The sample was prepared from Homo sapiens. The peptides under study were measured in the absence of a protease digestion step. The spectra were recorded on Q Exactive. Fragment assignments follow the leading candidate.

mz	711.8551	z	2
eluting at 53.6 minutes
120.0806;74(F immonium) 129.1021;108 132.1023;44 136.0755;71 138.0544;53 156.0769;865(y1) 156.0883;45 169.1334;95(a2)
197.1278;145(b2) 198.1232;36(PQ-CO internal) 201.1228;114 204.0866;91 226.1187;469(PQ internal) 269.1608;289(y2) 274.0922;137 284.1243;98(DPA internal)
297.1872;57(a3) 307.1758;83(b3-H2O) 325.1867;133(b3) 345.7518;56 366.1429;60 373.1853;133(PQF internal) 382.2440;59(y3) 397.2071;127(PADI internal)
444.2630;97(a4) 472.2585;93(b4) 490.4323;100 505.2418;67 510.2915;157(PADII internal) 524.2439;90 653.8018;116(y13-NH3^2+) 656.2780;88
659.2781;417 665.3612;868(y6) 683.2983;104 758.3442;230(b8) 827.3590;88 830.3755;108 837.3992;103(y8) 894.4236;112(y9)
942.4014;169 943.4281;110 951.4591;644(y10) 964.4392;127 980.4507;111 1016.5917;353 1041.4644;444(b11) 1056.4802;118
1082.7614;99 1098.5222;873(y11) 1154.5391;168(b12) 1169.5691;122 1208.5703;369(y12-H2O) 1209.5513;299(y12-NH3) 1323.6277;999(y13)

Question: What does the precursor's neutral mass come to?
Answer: Take the m/z, subtract 1.00728, multiply what remains by 2, and you get 1421.696 Da.

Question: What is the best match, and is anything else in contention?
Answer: VPQFGGGDPADIIH 99%